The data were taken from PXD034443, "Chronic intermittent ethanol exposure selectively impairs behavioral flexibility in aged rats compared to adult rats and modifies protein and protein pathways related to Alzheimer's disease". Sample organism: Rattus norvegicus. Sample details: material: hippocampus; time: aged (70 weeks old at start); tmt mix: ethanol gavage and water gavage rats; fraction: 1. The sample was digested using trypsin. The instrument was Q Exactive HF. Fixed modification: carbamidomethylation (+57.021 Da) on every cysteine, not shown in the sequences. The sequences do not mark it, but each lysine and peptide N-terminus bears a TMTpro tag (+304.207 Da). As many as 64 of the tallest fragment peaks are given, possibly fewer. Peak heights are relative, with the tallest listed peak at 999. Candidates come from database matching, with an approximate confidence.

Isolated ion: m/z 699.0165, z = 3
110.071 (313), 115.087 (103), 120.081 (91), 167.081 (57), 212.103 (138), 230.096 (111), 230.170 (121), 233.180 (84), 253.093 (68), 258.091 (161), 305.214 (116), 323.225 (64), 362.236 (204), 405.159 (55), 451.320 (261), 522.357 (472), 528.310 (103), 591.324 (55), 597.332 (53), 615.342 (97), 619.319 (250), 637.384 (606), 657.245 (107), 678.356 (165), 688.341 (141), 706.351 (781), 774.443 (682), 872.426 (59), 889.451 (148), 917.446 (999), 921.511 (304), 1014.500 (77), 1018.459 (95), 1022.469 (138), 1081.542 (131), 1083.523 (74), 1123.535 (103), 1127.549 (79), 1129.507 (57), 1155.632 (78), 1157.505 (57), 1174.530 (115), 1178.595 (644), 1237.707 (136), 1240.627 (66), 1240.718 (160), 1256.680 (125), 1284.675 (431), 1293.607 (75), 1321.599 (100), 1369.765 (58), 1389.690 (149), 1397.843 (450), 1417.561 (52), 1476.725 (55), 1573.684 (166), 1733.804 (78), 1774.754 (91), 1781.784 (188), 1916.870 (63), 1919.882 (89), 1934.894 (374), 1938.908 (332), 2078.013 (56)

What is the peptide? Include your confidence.
1) GPCSPNPCFHDAK [very high]

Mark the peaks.
  451.320 y1
  522.357 y2
  637.384 y3
  774.443 y4
  921.511 y5
  1081.542 y6
  1178.595 y7
  1389.690 y9
  1476.725 y10
  1733.804 y12
  362.236 b1
  619.319 b3
  706.351 b4
  917.446 b6
  1014.500 b7
  1174.530 b8
  1321.599 b9
  1573.684 b11
  688.341 b4-H2O
  1157.505 b8-NH3
  591.324 a3
  678.356 a4
  889.451 a6
  1293.607 a9
  212.103 int. PN
  230.096 int. PC-CO
  253.093 int. HD
  258.091 int. PC
  405.159 int. PCF
  657.245 int. PCFHD
  110.071 imm(H)
  120.081 imm(F)
  305.214 cleaved tag